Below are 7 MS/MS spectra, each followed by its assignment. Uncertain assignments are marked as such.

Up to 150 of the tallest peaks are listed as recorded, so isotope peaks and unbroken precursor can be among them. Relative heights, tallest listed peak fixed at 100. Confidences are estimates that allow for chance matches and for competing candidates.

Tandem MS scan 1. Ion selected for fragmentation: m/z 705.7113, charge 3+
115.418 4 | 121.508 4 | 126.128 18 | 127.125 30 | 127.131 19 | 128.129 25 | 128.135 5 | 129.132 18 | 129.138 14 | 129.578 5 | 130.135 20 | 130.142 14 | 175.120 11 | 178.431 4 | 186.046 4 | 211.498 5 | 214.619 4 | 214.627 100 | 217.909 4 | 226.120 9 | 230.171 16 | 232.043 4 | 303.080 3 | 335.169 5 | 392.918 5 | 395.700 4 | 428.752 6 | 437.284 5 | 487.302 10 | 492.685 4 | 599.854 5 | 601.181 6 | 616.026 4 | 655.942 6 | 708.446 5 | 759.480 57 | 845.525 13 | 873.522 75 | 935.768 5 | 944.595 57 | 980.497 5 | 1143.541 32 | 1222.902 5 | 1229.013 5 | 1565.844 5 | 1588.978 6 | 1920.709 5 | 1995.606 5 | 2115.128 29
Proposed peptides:
1. (tmt)-K(tmt)GDNVPQVNGENTER, very likely
Formula: C82[13C]8H149N25[15N]2O31
Monoisotopic mass: 2114.1122 Da
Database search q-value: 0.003
From protein: SR-related and CTD-associated factor 8 (SCAF8, Q9UPN6)
Observed mass: 2114.112 Da
Residues whose order the peaks leave open: K1-D3, P6-E14
Assignments:
* 126.128 = tag reporter
* 127.125 = tag reporter
* 127.131 = tag reporter
* 128.129 = tag reporter
* 128.135 = tag reporter
* 129.132 = tag reporter
* 129.138 = tag reporter
* 130.135 = tag reporter
* 130.142 = tag reporter
* 175.120 = y1
* 230.171 = whole tag
* 428.752 = b4-NH3 2+
* 759.480 = b3
* 845.525 = a4
* 873.522 = b4
* 1143.541 = y10
* 2115.128 = precursor

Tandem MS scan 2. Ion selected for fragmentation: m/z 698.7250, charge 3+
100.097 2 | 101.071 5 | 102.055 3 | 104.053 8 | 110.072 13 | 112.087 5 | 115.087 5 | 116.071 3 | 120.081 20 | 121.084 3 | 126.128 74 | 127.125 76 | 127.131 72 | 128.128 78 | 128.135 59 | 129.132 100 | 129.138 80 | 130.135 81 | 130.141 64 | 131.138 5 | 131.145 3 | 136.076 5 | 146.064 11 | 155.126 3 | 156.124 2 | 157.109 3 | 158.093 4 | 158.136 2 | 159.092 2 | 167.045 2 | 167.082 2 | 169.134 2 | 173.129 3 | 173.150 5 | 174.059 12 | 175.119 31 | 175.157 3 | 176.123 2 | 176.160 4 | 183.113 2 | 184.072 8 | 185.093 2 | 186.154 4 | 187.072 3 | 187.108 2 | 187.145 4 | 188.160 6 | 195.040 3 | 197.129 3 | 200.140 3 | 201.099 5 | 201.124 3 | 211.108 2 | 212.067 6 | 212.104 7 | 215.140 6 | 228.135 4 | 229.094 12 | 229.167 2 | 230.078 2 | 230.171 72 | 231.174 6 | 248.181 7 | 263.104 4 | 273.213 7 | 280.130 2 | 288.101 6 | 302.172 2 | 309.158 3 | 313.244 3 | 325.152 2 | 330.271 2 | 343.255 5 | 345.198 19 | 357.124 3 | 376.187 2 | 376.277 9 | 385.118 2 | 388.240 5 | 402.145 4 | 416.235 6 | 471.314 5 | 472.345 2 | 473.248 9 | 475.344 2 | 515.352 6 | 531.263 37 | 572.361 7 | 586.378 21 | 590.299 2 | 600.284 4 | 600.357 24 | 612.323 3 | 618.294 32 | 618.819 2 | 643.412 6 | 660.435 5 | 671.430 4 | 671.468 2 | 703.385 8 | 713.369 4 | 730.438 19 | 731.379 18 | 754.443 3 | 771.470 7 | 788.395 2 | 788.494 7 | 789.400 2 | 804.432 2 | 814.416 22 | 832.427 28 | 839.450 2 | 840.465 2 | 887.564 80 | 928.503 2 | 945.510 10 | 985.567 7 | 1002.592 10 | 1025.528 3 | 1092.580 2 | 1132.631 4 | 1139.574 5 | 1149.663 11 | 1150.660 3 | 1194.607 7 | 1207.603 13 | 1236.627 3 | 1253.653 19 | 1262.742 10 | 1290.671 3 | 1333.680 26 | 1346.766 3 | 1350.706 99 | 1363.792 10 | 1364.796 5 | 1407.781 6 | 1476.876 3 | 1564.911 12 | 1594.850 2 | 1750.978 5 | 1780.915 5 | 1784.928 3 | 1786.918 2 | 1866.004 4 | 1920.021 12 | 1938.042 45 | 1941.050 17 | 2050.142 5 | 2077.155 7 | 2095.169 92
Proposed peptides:
1. (tmt)-DADSITLFDVQQK(tmt)R, near certain
Formula: C86[13C]8H154N22[15N]2O29
Monoisotopic mass: 2093.1523 Da
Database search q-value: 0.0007
From protein: Coatomer subunit alpha (COPA, P53621)
Observed mass: 2093.153 Da
Residues whose order the peaks leave open: Q12-K13
Assignments:
* 101.071 = immonium Q
* 112.087 = immonium R-NH3
* 120.081 = immonium F
* 121.084 = immonium F iso1
* 126.128 = tag reporter
* 127.125 = tag reporter
* 127.131 = tag reporter
* 128.128 = tag reporter
* 128.135 = tag reporter
* 129.132 = tag reporter
* 129.138 = tag reporter
* 130.135 = tag reporter
* 130.141 = tag reporter
* 131.138 = tag reporter
* 131.145 = tag reporter
* 157.109 = y1-H2O
* 158.093 = y1-NH3
* 175.119 = y1
* 176.123 = y1 iso1
* 230.171 = whole tag
* 231.174 = whole tag iso1
* 302.172 = int. SIT
* 345.198 = b1
* 376.187 = int. LFD
* 388.240 = a2
* 416.235 = b2
* 515.352 = y2-NH3
* 531.263 = b3
* 590.299 = a4
* 600.284 = b4-H2O
* 618.294 = b4
* 643.412 = y3-NH3
* 660.435 = y3
* 703.385 = a5
* 713.369 = b5-H2O
* 731.379 = b5
* 771.470 = y4-NH3
* 788.494 = y4
* 804.432 = a6
* 814.416 = b6-H2O
* 832.427 = b6
* 887.564 = y5
* 945.510 = b7
* 985.567 = y6-NH3
* 1002.592 = y6
* 1092.580 = b8
* 1132.631 = y7-NH3
* 1149.663 = y7
* 1150.660 = y7 iso1
* 1207.603 = b9
* 1262.742 = y8
* 1346.766 = y9-NH3
* 1363.792 = y9
* 1364.796 = y9 iso1
* 1476.876 = y10

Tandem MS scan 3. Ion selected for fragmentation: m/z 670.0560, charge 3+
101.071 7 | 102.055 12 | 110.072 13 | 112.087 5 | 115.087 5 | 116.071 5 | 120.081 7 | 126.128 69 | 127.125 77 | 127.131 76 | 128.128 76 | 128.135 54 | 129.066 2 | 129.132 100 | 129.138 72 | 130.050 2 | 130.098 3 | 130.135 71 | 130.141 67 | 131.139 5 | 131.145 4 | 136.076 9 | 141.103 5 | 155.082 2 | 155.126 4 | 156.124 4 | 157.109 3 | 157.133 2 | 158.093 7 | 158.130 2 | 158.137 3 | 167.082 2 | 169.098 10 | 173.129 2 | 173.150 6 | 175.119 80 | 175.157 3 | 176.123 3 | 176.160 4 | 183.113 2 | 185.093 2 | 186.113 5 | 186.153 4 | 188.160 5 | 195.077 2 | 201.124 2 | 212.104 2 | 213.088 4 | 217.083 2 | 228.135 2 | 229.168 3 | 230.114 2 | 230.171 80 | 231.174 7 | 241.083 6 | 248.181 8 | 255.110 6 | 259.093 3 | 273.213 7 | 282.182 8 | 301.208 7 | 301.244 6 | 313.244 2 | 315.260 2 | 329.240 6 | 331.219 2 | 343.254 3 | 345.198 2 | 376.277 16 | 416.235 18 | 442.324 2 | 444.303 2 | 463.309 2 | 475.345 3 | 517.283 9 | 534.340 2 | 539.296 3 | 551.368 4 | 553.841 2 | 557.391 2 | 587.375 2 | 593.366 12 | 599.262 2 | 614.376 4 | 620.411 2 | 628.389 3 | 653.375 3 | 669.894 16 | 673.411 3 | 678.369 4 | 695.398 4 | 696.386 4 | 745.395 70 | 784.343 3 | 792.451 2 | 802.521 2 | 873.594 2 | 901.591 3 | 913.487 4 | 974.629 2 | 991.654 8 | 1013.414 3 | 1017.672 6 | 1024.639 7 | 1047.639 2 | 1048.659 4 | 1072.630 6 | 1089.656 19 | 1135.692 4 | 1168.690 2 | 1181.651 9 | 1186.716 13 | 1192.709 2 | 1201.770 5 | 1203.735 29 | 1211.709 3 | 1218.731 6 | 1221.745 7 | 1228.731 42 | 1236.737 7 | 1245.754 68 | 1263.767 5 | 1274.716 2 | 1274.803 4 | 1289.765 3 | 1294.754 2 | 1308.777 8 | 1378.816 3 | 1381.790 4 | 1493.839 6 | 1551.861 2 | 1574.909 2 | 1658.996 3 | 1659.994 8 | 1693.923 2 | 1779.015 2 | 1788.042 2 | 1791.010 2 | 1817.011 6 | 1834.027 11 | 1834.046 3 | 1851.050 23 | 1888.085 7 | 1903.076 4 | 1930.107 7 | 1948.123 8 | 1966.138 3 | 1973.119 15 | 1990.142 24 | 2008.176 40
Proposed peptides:
1. (tmt)-ADTLDPALLRPGRLDR, very likely
Formula: C84[13C]4H151N26[15N]O26
Monoisotopic mass: 2007.1428 Da
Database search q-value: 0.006
From protein: 26S proteasome regulatory subunit 6B (PSMC4, P43686)
Observed mass: 2007.146 Da
Residues whose order the peaks leave open: L4-D5, P6-A7, L8-D15
Assignments:
* 112.087 = immonium R-NH3
* 126.128 = tag reporter
* 127.125 = tag reporter
* 127.131 = tag reporter
* 128.128 = tag reporter
* 128.135 = tag reporter
* 129.132 = tag reporter
* 129.138 = tag reporter
* 130.135 = tag reporter
* 130.141 = tag reporter
* 131.139 = tag reporter
* 131.145 = tag reporter
* 157.109 = y1-H2O
* 158.093 = y1-NH3
* 175.119 = y1
* 176.123 = y1 iso1
* 230.171 = whole tag
* 231.174 = whole tag iso1
* 273.213 = a1
* 282.182 = int. PAL
* 301.208 = b1
* 416.235 = b2
* 517.283 = b3
* 539.296 = int. PGRLD
* 551.368 = int. PALLR
* 695.398 = y6-H2O
* 696.386 = y6-NH3
* 745.395 = b5
* 913.487 = b7
* 1245.754 = y11-H2O
* 1263.767 = y11
* 1574.909 = y14-H2O
* 1817.011 = b15-NH3
* 1834.046 = b15

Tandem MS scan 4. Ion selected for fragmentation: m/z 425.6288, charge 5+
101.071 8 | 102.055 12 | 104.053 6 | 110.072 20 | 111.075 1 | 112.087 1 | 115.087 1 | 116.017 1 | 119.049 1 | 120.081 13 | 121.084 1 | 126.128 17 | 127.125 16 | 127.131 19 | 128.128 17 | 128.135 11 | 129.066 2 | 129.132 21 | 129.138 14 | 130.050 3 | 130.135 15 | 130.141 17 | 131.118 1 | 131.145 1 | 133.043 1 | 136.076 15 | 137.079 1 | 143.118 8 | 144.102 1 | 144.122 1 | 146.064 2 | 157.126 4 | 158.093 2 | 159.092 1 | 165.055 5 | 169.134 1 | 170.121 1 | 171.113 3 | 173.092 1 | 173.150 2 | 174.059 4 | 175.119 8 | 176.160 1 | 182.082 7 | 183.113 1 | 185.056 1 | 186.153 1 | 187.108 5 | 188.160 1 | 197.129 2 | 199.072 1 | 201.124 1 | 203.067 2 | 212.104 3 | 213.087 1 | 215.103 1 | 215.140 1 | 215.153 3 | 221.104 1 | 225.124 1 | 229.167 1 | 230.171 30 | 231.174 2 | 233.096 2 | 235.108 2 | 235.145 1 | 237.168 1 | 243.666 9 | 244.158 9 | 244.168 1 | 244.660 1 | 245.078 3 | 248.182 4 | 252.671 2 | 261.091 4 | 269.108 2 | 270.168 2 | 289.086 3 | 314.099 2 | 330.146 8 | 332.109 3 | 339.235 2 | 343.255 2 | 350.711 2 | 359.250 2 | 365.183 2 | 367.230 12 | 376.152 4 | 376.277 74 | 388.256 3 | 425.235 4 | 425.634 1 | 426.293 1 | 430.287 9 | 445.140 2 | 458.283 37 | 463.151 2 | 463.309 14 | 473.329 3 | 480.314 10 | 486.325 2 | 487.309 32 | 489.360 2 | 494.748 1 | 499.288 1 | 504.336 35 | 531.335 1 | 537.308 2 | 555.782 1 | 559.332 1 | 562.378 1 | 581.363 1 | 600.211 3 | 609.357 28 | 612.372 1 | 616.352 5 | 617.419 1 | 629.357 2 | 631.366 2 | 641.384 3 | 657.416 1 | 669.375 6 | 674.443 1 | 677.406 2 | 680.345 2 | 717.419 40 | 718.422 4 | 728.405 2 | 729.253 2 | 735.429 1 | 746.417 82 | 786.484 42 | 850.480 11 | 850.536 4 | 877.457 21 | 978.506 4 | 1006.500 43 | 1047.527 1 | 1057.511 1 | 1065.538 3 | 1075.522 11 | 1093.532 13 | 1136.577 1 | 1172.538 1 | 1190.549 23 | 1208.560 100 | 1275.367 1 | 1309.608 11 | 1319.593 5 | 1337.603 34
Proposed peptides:
1. (tmt)-HIEHMESDELGLQK(tmt), near certain
Formula: C86[13C]8H152N22[15N]2O29S
Monoisotopic mass: 2123.1087 Da
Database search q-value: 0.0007
From protein: E3 ubiquitin-protein ligase BRE1B (RNF40, O75150)
Observed mass: 2123.108 Da
Residues whose order the peaks leave open: none
Assignments:
* 101.071 = immonium Q
* 102.055 = immonium E
* 104.053 = immonium M
* 110.072 = immonium H
* 111.075 = immonium H iso1
* 126.128 = tag reporter
* 127.125 = tag reporter
* 127.131 = tag reporter
* 128.128 = tag reporter
* 128.135 = tag reporter
* 129.132 = tag reporter
* 129.138 = tag reporter
* 130.135 = tag reporter
* 130.141 = tag reporter
* 131.145 = tag reporter
* 143.118 = int. LG-CO
* 144.122 = int. LG-CO iso1
* 171.113 = int. LG
* 185.056 = int. SD-H2O
* 203.067 = int. SD
* 230.171 = whole tag
* 231.174 = whole tag iso1
* 233.096 = int. ME-CO
* 244.158 = y2-NH3 2+
* 244.660 = y2-NH3 2+ iso1
* 245.078 = int. DE
* 252.671 = y2 2+
* 261.091 = int. ME
* 269.108 = int. HM
* 314.099 = int. ESD-H2O
* 332.109 = int. ESD
* 339.235 = a1
* 359.250 = y1-NH3
* 365.183 = b7 3+
* 367.230 = b1
* 376.277 = y1
* 463.151 = int. MESD
* 480.314 = b2
* 486.325 = y2-H2O
* 487.309 = y2-NH3
* 494.748 = b6-H2O 2+
* 504.336 = y2
* 581.363 = a3
* 609.357 = b3
* 617.419 = y3
* 657.416 = y4-NH3
* 674.443 = y4
* 718.422 = a4
* 728.405 = b4-H2O
* 746.417 = b4
* 877.457 = b5
* 978.506 = a6
* 1006.500 = b6
* 1065.538 = a7
* 1075.522 = b7-H2O
* 1093.532 = b7
* 1190.549 = b8-H2O
* 1208.560 = b8
* 1309.608 = a9
* 1319.593 = b9-H2O
* 1337.603 = b9

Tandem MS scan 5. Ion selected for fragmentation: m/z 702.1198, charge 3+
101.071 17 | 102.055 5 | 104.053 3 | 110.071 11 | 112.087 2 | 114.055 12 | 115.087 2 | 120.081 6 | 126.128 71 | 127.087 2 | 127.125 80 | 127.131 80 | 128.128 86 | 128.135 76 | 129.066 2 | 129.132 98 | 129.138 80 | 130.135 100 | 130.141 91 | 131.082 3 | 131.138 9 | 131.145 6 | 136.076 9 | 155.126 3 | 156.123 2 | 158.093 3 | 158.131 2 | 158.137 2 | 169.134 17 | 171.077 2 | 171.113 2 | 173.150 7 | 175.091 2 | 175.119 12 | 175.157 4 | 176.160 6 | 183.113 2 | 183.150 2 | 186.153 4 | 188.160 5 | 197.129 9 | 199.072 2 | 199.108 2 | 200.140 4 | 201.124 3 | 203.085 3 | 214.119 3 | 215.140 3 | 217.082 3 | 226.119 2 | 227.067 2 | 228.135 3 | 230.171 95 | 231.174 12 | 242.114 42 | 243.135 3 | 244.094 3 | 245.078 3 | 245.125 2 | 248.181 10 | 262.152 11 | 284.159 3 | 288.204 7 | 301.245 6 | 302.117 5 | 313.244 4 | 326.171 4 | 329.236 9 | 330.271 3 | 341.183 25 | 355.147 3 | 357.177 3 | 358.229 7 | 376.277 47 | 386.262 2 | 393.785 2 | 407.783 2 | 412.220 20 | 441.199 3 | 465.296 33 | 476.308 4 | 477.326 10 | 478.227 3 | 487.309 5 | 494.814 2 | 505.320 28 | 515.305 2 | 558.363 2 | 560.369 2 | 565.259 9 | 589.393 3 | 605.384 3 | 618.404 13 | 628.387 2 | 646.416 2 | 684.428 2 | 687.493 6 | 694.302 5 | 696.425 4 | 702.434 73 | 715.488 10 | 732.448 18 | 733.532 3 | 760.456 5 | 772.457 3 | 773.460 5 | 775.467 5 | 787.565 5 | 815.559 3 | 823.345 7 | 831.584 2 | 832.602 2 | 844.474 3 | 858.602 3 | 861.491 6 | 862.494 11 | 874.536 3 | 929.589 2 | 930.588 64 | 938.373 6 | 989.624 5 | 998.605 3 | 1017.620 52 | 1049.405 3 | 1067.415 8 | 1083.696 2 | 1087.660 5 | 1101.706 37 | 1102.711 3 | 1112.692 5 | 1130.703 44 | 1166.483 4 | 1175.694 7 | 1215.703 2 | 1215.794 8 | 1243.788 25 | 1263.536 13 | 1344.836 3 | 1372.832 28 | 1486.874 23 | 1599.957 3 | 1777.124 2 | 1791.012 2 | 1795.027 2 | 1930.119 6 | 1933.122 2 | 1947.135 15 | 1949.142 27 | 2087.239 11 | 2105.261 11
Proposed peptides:
1. (tmt)-VFIGNLNTALVK(tmt)K(tmt), likely
2. (tmt)-VFIGNLNTAIVK(tmt)K(tmt), long shot
Observed mass: 2103.338 Da
Assignments (best match):
* 120.081 = immonium F
* 126.128 = tag reporter
* 127.125 = tag reporter
* 127.131 = tag reporter
* 128.128 = tag reporter
* 128.135 = tag reporter
* 129.132 = tag reporter
* 129.138 = tag reporter
* 130.135 = tag reporter
* 130.141 = tag reporter
* 131.138 = tag reporter
* 131.145 = tag reporter
* 230.171 = whole tag
* 231.174 = whole tag iso1
* 301.245 = a1
* 329.236 = b1
* 376.277 = y1
* 476.308 = b2
* 589.393 = b3
* 646.416 = b4
* 733.532 = y2
* 760.456 = b5
* 832.602 = y3

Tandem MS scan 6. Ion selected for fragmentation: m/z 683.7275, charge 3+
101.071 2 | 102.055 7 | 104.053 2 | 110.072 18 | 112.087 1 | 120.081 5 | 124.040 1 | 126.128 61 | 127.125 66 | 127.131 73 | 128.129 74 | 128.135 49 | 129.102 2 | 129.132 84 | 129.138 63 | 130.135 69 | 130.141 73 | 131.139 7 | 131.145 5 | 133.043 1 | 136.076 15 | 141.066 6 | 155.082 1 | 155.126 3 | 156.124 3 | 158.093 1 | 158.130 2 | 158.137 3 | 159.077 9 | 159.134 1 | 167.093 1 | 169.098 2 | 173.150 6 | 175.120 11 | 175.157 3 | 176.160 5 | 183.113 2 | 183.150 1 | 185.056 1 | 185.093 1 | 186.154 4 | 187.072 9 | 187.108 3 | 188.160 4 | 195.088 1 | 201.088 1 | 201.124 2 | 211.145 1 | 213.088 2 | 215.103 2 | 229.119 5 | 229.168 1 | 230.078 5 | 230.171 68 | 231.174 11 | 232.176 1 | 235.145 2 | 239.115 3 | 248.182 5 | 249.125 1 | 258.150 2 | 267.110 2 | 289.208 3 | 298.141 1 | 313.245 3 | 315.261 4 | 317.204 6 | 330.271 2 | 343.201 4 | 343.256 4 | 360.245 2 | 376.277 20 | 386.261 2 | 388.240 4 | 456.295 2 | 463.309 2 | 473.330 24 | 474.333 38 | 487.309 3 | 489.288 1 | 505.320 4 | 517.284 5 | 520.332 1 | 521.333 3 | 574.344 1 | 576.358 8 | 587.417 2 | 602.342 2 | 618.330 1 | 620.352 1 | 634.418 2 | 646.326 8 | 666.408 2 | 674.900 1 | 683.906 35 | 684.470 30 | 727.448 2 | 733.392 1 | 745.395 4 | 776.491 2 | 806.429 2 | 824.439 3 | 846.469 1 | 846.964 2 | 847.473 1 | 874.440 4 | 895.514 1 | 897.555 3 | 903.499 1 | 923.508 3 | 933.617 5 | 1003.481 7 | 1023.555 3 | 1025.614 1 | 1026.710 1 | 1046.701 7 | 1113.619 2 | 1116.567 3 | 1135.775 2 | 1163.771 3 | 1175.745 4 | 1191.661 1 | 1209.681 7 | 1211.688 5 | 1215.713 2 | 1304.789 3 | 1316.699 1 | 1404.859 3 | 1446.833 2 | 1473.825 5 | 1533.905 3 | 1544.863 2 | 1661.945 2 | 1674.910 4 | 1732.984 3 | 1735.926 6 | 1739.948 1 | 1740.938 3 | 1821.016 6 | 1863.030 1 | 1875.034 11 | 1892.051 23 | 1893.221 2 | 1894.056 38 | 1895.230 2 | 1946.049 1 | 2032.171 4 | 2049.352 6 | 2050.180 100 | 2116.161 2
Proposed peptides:
1. (tmt)-SAEEVEEIK(tmt)AEK(tmt), near certain
Formula: C81[13C]12H156N17[15N]3O30
Monoisotopic mass: 2048.1610 Da
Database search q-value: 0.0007
From protein: Peptidyl-prolyl cis-trans isomerase-like 4 (PPIL4, Q8WUA2)
Observed mass: 2048.161 Da
Residues whose order the peaks leave open: none
Assignments:
* 102.055 = immonium E
* 126.128 = tag reporter
* 127.125 = tag reporter
* 127.131 = tag reporter
* 128.129 = tag reporter
* 128.135 = tag reporter
* 129.132 = tag reporter
* 129.138 = tag reporter
* 130.135 = tag reporter
* 130.141 = tag reporter
* 131.139 = tag reporter
* 131.145 = tag reporter
* 230.171 = whole tag
* 231.174 = whole tag iso1
* 232.176 = whole tag iso2
* 289.208 = a1
* 317.204 = b1
* 360.245 = a2
* 376.277 = y1
* 388.240 = b2
* 487.309 = y2-H2O
* 489.288 = a3
* 505.320 = y2
* 517.284 = b3
* 576.358 = y3
* 618.330 = a4
* 646.326 = b4
* 745.395 = b5
* 874.440 = b6
* 933.617 = y4
* 1003.481 = b7
* 1046.701 = y5
* 1116.567 = b8
* 1175.745 = y6
* 1304.789 = y7
* 1473.825 = b9
* 1544.863 = b10
* 1661.945 = y10
* 1732.984 = y11

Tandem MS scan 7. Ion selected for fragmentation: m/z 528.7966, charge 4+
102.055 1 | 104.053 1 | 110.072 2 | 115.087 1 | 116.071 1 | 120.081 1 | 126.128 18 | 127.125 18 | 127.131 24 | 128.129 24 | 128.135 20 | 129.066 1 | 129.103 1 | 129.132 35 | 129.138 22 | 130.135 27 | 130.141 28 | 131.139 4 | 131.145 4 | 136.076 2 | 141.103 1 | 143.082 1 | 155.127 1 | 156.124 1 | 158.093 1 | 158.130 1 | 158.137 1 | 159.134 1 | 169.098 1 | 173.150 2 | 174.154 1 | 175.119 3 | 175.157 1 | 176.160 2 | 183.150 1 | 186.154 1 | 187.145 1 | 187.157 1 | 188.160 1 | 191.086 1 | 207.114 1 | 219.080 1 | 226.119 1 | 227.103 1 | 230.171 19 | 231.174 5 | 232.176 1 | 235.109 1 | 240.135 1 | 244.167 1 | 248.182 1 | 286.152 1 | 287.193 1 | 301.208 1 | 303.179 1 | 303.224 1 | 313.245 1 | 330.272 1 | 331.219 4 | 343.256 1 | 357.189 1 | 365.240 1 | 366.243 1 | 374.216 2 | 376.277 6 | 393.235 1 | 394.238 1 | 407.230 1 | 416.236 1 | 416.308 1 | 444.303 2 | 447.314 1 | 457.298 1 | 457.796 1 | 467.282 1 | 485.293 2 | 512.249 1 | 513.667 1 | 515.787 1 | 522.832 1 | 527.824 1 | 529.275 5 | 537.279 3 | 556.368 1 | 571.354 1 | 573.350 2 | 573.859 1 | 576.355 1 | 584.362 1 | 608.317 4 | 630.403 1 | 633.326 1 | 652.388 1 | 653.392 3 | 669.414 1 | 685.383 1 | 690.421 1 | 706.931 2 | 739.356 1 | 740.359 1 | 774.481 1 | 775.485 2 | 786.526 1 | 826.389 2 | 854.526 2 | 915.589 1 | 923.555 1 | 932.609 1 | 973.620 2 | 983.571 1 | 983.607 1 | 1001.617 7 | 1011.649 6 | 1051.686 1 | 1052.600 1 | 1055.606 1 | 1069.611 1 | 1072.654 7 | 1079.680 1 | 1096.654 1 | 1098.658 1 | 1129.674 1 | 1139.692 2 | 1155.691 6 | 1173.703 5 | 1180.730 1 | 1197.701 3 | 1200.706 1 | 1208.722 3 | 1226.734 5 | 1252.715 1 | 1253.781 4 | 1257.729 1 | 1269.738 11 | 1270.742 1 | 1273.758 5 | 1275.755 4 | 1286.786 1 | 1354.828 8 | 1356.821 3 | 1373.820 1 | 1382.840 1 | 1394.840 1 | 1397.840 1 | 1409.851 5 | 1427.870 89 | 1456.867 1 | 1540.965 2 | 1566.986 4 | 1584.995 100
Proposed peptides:
1. (tmt)-AK(tmt)AGAGSATLSMAYAGAR, near certain
Formula: C85[13C]8H156N24[15N]2O27S
Monoisotopic mass: 2111.1563 Da
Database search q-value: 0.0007
From protein: Malate dehydrogenase, mitochondrial (MDH2, P40926)
Observed mass: 2111.157 Da
Residues whose order the peaks leave open: K2-G4, A5-G6, G16-A17
Assignments:
* 104.053 = immonium M
* 126.128 = tag reporter
* 127.125 = tag reporter
* 127.131 = tag reporter
* 128.129 = tag reporter
* 128.135 = tag reporter
* 129.132 = tag reporter
* 129.138 = tag reporter
* 130.135 = tag reporter
* 130.141 = tag reporter
* 131.139 = tag reporter
* 131.145 = tag reporter
* 136.076 = immonium Y
* 158.093 = y1-NH3
* 175.119 = y1
* 230.171 = whole tag
* 231.174 = whole tag iso1
* 232.176 = whole tag iso2
* 286.152 = y3-NH3
* 301.208 = b1
* 303.179 = y3
* 357.189 = y4-NH3
* 374.216 = y4
* 457.796 = b6 2+
* 512.249 = y10-NH3 2+
* 537.279 = y5
* 608.317 = y6
* 739.356 = y7
* 786.526 = b4
* 826.389 = y8
* 973.620 = a7
* 983.607 = b7-H2O
* 1001.617 = b7
* 1072.654 = b8
* 1155.691 = b9-H2O
* 1173.703 = b9
* 1286.786 = b10
* 1373.820 = b11

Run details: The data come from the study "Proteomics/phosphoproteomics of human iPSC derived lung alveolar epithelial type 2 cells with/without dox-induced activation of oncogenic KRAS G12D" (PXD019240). Sample organism: Homo sapiens. Protease: trypsin. Instrument of acquisition: Q Exactive HF-X. Processing: isotope clusters collapsed and converted to charge 1; other peaks left as measured.